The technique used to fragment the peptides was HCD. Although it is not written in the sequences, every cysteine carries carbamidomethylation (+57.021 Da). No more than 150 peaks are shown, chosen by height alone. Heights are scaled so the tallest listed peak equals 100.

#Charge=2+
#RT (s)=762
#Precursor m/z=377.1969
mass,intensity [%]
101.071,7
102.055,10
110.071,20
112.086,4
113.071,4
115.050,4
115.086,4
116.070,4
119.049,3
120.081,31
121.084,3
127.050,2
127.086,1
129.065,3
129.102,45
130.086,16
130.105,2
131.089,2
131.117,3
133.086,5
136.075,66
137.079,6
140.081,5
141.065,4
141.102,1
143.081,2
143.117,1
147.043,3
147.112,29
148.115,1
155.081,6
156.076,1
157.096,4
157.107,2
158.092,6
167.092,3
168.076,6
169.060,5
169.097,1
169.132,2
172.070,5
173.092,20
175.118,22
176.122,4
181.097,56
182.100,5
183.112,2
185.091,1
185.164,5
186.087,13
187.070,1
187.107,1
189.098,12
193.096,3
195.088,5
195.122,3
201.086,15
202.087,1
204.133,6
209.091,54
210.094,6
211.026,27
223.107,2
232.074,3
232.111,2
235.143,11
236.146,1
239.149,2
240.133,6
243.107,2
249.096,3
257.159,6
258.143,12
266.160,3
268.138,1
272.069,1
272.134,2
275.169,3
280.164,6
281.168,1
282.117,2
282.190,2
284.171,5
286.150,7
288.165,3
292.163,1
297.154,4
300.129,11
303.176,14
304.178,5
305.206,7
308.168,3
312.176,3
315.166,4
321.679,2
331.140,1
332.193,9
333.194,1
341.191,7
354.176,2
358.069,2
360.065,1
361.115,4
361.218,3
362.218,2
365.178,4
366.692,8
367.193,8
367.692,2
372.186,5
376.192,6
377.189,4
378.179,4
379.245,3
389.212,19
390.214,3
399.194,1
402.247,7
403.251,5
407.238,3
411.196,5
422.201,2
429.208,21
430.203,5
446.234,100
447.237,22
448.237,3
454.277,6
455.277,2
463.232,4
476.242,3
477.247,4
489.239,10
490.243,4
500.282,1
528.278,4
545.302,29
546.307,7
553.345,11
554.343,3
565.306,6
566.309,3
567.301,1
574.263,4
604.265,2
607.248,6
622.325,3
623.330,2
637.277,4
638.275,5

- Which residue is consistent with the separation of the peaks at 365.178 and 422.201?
  The interval measures 57.023 and matches glycine (G), residue mass 57.021.

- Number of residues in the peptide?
  Number of residues: 8.

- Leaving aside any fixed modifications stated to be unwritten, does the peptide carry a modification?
  Yes, it bears cyclisation to pyroglutamate on the N-terminus.

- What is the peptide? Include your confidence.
  [-17.0265]-QPVGGGQK (secure)

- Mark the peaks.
  - y1, 147.11
- y2, 275.17
- y3, 332.19
- y4, 389.21
- y5, 446.23
- y6, 545.30
- y7++, 321.68
- b2, 209.09
- b4, 365.18
- b5, 422.20
- y1-H2O, 129.10
- y1-NH3, 130.09
- y2-H2O, 257.16
- y2-NH3, 258.14
- y3-NH3, 315.17
- y4-NH3, 372.19
- y5-NH3, 429.21
- y6-NH3, 528.28
- a2, 181.10
- a3, 280.16
- internal-GGG, 172.07
- internal-GGQ, 243.11
- internal-GGGQ, 300.13
- immonium Q, 101.07
- y1-H2O isotope, 130.11
- y1-NH3 isotope, 131.09
- y1 isotope, 148.12
- a2 isotope, 182.10
- b2 isotope, 210.09
- a3 isotope, 281.17
- y3 isotope, 333.19
- y4 isotope, 390.21
- y5 isotope, 447.24
- y5 2nd isotope, 448.24
- y6 isotope, 546.31

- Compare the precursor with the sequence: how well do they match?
  Referenced to the computed m/z of 377.1981, the error is -3.3 ppm.

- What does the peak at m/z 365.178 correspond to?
  That peak, m/z 365.178, is b4: the first 4 residues (QPVG), charge 1+.